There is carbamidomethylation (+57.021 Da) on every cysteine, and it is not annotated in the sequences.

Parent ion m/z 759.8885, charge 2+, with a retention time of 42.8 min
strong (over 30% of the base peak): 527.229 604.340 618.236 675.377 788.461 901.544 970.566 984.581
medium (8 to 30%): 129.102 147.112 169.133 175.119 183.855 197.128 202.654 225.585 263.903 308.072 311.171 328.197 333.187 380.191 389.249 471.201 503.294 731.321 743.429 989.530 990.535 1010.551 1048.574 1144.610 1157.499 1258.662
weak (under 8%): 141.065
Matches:
* [Delta:H(2)C(2)]-LGNCM[Oxidation]LLATAVSAR (90%)
Calculated mass: 1517.7694 Da | Mass error: -4.6 ppm | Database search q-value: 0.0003 | Protein match: Polyribonucleotide nucleotidyltransferase (pnp, A5FJZ1) | Taxon: Flavobacterium johnsoniae | Residues the ladder does not order: L1-G2, A10-V11, S12-A13
Labelled peaks: y8 788.461, y7 675.377, y9 901.544, y6 604.340, b5 618.236, y10-CH4SO 984.581, b2 197.128, y11-CH4SO 1144.610, b4 471.201, y1 175.119, b3 311.171, y3 333.187, b6 731.321, y5 503.294, internal CM[Oxidation] 308.072, a2 169.133, y12-CH4SO 1258.662, y10 1048.574

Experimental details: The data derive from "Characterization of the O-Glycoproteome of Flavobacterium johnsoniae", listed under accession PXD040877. The sample was sourced from Flavobacterium johnsoniae UW101. Recorded for this sample: strain: UW101; extract: SDS-PAGE gel bands, trypsin digest. Proteolysis: trypsin. Run on Orbitrap Fusion Lumos.